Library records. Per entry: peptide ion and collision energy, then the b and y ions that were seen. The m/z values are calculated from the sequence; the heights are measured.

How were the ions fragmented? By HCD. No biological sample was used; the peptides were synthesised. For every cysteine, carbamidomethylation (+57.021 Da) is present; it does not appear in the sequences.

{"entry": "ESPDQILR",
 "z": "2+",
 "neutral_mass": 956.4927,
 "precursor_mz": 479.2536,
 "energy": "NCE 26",
 "m_z": [175.119,217.082,288.203,371.216,401.287,414.732,529.346,644.373,741.425],
 "rel": [6,4,11,100,9,5,9,11,22],
 "annotation": ["y_1","b_2","y_2","y_6^2","y_3","y_7^2","y_4","y_5","y_6"]}

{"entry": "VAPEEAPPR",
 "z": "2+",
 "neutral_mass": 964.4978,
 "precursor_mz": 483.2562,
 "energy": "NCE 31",
 "m_z": [171.113,175.119,272.172,369.224,398.203,433.722,440.262,569.304,698.347,795.400,866.437],
 "rel": [7,3,2,18,100,4,21,45,31,24,2],
 "annotation": ["b_2","y_1","y_2","y_3","y_7^2","y_8^2","y_4","y_5","y_6","y_7","y_8"]}

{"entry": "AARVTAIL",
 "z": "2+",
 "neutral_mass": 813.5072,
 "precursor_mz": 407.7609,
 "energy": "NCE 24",
 "m_z": [132.102,245.186,285.672,342.214,499.299,570.336,683.420],
 "rel": [49,8,4,4,4,82,100],
 "annotation": ["y_1","y_2","b_6^2","b_7^2","b_5","b_6","b_7"]}

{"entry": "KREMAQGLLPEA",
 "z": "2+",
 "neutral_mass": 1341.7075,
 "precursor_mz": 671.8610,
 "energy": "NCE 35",
 "m_z": [219.098,285.203,316.150,372.695,401.205,414.246,429.234,457.747,545.286,616.324,627.337,744.382,801.404,914.488,1027.572],
 "rel": [9,2,100,1,4,1,6,8,2,3,1,5,11,27,32],
 "annotation": ["y_2","b_2","y_3","b_6^2","b_7^2","b_3","y_4","b_8^2","b_4","b_5","b_11^2","b_6","b_7","b_8","b_9"]}

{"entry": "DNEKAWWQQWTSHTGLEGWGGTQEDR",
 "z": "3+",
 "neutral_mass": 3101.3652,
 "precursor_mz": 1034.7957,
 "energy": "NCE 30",
 "m_z": [175.119,230.077,290.146,359.120,419.188,487.215,547.247,558.252,648.295,705.316,744.331,762.338,771.850,815.366,849.376,865.890,899.900,928.411,930.410,948.417,958.930,984.953,1005.438,1049.474,1058.469,1077.985,1086.988,1134.481,1171.025,1180.028,1186.528,1247.565,1273.068,1304.587,1308.586,1372.607,1405.634,1542.693,1629.725,1730.773],
 "rel": [54,56,24,44,7,24,7,83,7,20,44,68,27,22,7,20,10,7,20,27,27,7,100,12,10,20,24,49,12,51,10,20,54,71,44,12,49,15,10,5],
 "annotation": ["y_1","b_2","y_2","b_3","y_3","b_4","y_4","b_5","y_5","y_6","b_6","y_7","y_14^2","y_15^2","b_13^2","y_16^2","b_14^2","b_15^2","b_7","y_8","y_17^2","b_16^2","y_9","b_17^2","b_8","b_18^2","y_19^2","y_10","b_19^2","y_20^2","b_9","y_11","y_21^2","y_12","y_22^2","b_10","y_13","y_14","y_15","y_16"]}

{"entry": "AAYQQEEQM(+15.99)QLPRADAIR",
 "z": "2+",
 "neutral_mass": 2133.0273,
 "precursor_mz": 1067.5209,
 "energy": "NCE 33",
 "m_z": [175.119,288.203,306.145,359.240,434.203,474.267,545.304,562.262,657.851,691.305,722.372,798.458,820.347,911.542,948.406,1039.601,1775.802],
 "rel": [49,4,5,100,5,6,13,6,6,6,4,9,5,3,3,3,6],
 "annotation": ["y_1","y_2","b_3","y_3","b_4","y_4","y_5","b_5","y_11^2","b_6","y_12^2","y_7","b_7","y_8","b_8","y_9","b_15"]}

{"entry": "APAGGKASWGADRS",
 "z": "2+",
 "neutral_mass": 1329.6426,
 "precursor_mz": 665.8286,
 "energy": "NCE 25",
 "m_z": [262.151,482.272,546.265,581.784,613.307,630.310,778.348,849.385,1091.523,1162.560],
 "rel": [14,29,29,29,14,100,29,43,14,29],
 "annotation": ["y_2","b_6","y_11^2","y_12^2","b_13^2","y_13^2","y_7","y_8","y_11","y_12"]}

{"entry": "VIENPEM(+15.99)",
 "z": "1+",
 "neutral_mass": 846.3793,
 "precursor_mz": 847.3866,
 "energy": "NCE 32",
 "m_z": [166.053,213.160,295.096,342.202,392.149,456.245,506.192,553.298,682.341],
 "rel": [12,8,6,3,100,4,13,2,2],
 "annotation": ["y_1","b_2","y_2","b_3","y_3","b_4","y_4","b_5","b_6"]}